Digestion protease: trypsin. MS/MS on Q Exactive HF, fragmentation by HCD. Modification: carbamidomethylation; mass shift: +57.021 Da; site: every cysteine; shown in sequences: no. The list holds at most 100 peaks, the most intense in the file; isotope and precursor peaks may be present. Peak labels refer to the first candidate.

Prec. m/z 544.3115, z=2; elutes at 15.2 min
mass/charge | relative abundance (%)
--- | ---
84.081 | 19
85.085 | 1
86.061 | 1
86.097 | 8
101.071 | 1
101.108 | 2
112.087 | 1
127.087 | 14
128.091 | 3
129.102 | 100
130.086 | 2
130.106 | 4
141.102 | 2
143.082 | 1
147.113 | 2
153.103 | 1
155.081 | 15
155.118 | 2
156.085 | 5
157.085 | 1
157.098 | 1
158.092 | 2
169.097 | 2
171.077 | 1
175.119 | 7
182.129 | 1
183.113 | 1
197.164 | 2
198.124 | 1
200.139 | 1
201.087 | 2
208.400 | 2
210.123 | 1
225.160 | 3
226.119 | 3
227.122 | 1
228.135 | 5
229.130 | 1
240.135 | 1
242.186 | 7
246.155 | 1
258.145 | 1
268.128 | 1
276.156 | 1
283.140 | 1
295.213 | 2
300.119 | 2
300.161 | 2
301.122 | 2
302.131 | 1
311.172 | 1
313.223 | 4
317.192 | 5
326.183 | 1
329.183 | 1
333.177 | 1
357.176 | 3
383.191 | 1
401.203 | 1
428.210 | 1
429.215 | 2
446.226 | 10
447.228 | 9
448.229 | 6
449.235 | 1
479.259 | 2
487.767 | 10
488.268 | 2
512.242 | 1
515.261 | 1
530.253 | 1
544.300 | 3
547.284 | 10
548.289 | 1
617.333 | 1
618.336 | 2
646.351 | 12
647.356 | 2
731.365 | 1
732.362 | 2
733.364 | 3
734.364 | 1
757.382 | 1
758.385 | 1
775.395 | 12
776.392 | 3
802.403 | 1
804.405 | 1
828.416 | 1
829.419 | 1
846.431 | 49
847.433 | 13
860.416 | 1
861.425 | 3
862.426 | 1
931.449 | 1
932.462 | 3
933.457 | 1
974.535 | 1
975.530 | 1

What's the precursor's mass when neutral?
It comes to 1086.608 Da, via (m/z − 1.00728) × 2.

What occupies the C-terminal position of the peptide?
Arginine (R).

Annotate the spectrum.
- 175.119: y1 +R
- 246.155: y2 +A
- 317.192: y3 +A
- 547.284: y5 +TE
- 646.351: y6 +V
- 775.395: y7 +E
- 846.431: y8 +A
- 974.535: y9 +K
- 487.767: y9^2
- 242.186: b2 +LK
- 313.223: b3 +A
- 158.092: y1-NH3
- 229.130: y2-NH3
- 530.253: y5-NH3
- 757.382: y7-H2O
- 828.416: y8-H2O
- 225.160: b2-NH3
- 295.213: b3-H2O
- 311.172: internal KAE-H2O
- 329.183: internal KAE
- 401.203: internal AEVT
- 84.081: imm K-NH3
- 86.097: imm L/I
- 101.108: imm K
- 112.087: imm R-NH3
- 85.085: imm K-NH3 13C
- 488.268: y9^2 13C
- 548.289: y5 13C
- 647.356: y6 13C
- 758.385: y7-H2O 13C
- 776.392: y7 13C
- 829.419: y8-H2O 13C
- 847.433: y8 13C
- 975.530: y9 13C

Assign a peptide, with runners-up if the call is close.
LKAEVTEAAR (99%)

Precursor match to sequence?
Calculation gives m/z 544.3089, hence an error of +4.7 ppm.